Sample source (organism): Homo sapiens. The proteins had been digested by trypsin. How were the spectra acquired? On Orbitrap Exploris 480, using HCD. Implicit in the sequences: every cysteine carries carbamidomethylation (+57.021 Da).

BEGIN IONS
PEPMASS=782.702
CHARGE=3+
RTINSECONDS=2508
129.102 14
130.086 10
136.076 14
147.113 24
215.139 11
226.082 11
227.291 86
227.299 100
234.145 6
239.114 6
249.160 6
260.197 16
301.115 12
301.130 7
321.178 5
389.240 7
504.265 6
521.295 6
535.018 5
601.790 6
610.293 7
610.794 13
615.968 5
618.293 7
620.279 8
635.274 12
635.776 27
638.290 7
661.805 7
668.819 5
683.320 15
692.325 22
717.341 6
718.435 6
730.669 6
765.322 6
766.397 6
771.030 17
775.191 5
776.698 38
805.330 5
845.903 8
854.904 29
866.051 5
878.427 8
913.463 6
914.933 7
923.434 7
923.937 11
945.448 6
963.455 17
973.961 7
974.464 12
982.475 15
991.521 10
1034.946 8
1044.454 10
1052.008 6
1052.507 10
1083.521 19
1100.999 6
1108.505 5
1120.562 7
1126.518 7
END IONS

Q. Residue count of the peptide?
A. The peptide has 20 residues.

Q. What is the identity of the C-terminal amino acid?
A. Lysine (K).

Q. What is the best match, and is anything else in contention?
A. ENGVTHPIDYHTTDYVDEIK
Assignment confidence: 0.99
Could also be: none found

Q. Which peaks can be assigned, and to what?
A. y1-H2O = 129.102; y1-NH3 = 130.086; immonium Y = 136.076; y1 = 147.113; b2-H2O = 226.082; int. TH = 239.114; y2 = 260.197; b3 = 301.115; int. YH = 301.130; y3 = 389.240; y4 = 504.265; y10-H2O 2+ = 601.790; a6 = 610.293; y10 2+ = 610.794; b6-H2O = 620.279; b6 = 638.290; y11-H2O 2+ = 683.320; y11 2+ = 692.325; y6 = 766.397; parent-H2O 3+ = 776.698; y14-H2O 2+ = 845.903; y14 2+ = 854.904; y15 2+ = 923.434; y15 2+ isotope = 923.937; b9-H2O = 945.448; b9 = 963.455; y16 2+ = 973.961; y16 2+ isotope = 974.464; y8 = 982.475; b18-H2O 2+ = 1034.946; y18 2+ = 1052.008; y18 2+ isotope = 1052.507; y9 = 1083.521; b10-H2O = 1108.505; b10 = 1126.518